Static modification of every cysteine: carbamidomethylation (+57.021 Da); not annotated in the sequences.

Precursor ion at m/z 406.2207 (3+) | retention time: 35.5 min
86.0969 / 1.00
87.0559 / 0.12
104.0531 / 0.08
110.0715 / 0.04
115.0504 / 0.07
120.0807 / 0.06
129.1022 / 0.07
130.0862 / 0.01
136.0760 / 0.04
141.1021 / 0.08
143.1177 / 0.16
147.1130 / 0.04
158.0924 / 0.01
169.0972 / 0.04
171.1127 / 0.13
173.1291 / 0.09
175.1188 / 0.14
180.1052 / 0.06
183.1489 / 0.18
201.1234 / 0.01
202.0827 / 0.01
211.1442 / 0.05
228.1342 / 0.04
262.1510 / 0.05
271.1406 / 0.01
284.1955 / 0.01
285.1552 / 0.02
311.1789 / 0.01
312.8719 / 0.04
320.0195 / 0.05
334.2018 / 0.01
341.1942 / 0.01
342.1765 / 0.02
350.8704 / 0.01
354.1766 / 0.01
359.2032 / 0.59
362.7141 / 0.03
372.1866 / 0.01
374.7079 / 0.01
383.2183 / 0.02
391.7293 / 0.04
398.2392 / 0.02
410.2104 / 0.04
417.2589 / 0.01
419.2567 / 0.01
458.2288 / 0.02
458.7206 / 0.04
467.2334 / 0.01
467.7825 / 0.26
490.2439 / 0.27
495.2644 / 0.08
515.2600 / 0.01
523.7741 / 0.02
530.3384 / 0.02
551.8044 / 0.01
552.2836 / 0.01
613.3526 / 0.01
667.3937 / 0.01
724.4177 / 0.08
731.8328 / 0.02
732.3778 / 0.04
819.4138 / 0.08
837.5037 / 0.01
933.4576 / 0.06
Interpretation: IGLNSK(+114.04)MPSR
Est. probability: 99%
Calculated monoisotopic mass: 1215.6394 Da
Error: +0.7 ppm
Bond coverage: 9 of 9
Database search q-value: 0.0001
Protein: Pre-mRNA-processing-splicing factor 8 (Prpf8, Q99PV0)
Species: Mus musculus
Measured neutral mass: 1215.640 Da
Order taken from the database: none
Identified fragments:
86.0969 / 1.00 = Imm-L/I
87.0559 / 0.12 = Imm-N
104.0531 / 0.08 = Imm-M
110.0715 / 0.04 = unassigned
115.0504 / 0.07 = unassigned
120.0807 / 0.06 = unassigned
129.1022 / 0.07 = unassigned
130.0862 / 0.01 = unassigned
136.0760 / 0.04 = unassigned
141.1021 / 0.08 = unassigned
143.1177 / 0.16 = a2
147.1130 / 0.04 = unassigned
158.0924 / 0.01 = y1-NH3
169.0972 / 0.04 = unassigned
171.1127 / 0.13 = b2
173.1291 / 0.09 = unassigned
175.1188 / 0.14 = y1
180.1052 / 0.06 = y3^2
183.1489 / 0.18 = unassigned
201.1234 / 0.01 = unassigned
202.0827 / 0.01 = internal NS
211.1442 / 0.05 = unassigned
228.1342 / 0.04 = internal LN
262.1510 / 0.05 = y2
271.1406 / 0.01 = unassigned
284.1955 / 0.01 = b3
285.1552 / 0.02 = internal GLN
311.1789 / 0.01 = unassigned
312.8719 / 0.04 = unassigned
320.0195 / 0.05 = unassigned
334.2018 / 0.01 = unassigned
341.1942 / 0.01 = y3-H2O
342.1765 / 0.02 = y3-NH3
350.8704 / 0.01 = unassigned
354.1766 / 0.01 = unassigned
359.2032 / 0.59 = y3
362.7141 / 0.03 = unassigned
372.1866 / 0.01 = internal GLNS
374.7079 / 0.01 = unassigned
383.2183 / 0.02 = unassigned
391.7293 / 0.04 = unassigned
398.2392 / 0.02 = b4
410.2104 / 0.04 = y6^2
417.2589 / 0.01 = unassigned
419.2567 / 0.01 = unassigned
458.2288 / 0.02 = y7-H2O^2
458.7206 / 0.04 = y7-NH3^2
467.2334 / 0.01 = y7^2
467.7825 / 0.26 = unassigned
490.2439 / 0.27 = y4
495.2644 / 0.08 = unassigned
515.2600 / 0.01 = y8-NH3^2
523.7741 / 0.02 = y8^2
530.3384 / 0.02 = unassigned
551.8044 / 0.01 = unassigned
552.2836 / 0.01 = y9^2
613.3526 / 0.01 = unassigned
667.3937 / 0.01 = unassigned
724.4177 / 0.08 = unassigned
731.8328 / 0.02 = unassigned
732.3778 / 0.04 = y5
819.4138 / 0.08 = y6
837.5037 / 0.01 = unassigned
933.4576 / 0.06 = y7

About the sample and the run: Source organism: Mus musculus. Sample conditions: material: macrophages; treatment: lipopolysaccharide; extract: K-ε-GG ubiquitin remnant peptide enrichment. Digested with trypsin. The instrument was Q Exactive, and the fragmentation method was HCD.